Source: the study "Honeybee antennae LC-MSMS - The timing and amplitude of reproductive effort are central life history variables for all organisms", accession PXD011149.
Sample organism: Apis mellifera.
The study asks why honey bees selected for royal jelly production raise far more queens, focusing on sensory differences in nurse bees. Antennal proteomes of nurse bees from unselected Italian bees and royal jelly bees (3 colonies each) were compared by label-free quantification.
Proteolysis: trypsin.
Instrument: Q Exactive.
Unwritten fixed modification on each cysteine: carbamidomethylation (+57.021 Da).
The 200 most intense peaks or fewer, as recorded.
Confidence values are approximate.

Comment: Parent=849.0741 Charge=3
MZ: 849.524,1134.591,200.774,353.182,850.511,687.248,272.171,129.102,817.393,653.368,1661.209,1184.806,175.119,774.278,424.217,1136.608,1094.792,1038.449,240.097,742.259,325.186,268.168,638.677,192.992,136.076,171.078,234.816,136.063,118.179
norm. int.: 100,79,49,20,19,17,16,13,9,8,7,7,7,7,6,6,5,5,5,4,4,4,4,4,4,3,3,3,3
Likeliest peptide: (-17.03)-QQIATSPEDTEDIPAGQQGPQVPR
Assignment confidence: fairly confident, 90%
Share of listed intensity explained: 39%; Bond coverage: 7 of 23; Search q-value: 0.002; From protein: cAMP-dependent protein kinase type I regulatory subunit isoform X1 (412714, A0A7M7TFD8); Order taken from the database: Q1-Q2, T5-I13, P14-Q18, G19-V22
Fragment annotation: y11 at 1134.591, b3 at 353.182, PEDTED internal at 687.248, y2 at 272.171, y6 at 653.368, y1 at 175.119, b4 at 424.217, b2 at 240.097, a3 at 325.186